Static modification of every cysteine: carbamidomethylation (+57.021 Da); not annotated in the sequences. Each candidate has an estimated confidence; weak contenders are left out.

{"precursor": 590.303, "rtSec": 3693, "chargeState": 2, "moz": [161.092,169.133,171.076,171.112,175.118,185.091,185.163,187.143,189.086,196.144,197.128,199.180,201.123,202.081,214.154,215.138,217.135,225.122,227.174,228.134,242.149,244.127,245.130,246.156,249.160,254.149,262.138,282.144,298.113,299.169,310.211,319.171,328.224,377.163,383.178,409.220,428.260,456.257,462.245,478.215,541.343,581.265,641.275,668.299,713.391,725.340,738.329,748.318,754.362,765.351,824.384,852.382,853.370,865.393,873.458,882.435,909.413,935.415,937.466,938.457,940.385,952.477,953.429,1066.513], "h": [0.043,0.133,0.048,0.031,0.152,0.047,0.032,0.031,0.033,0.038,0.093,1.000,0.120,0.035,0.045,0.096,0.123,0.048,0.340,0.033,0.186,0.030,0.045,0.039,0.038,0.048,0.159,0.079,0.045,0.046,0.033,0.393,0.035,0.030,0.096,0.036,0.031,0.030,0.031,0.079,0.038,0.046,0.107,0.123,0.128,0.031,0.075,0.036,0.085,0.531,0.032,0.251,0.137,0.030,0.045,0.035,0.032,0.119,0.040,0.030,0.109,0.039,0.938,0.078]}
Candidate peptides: {"IITSPSFDGSR": 0.99}
PTMs: none | Calculated mass: 1178.5932 Da | Cleavages seen: 8 of 10 | Precursor neutral mass: 1178.591 Da
Fragment annotation:
199.180	a2
953.429	y9
765.351	y7
319.171	y3
227.174	b2
852.382	y8
175.118	y1
668.299	y6
935.415	y9-H2O
215.138	internal-IT
383.178	y7²⁺
197.128	internal-IT-H2O
1066.513	y10
171.076	internal-TS-H2O
185.091	internal-SP
581.265	y5
161.092	internal-TS-CO
748.318	y7-NH3
328.224	b3
310.211	b3-H2O
189.086	internal-TS
187.143	internal-IT-CO

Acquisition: Digestion enzyme: trypsin. Setup: Q Exactive, HCD.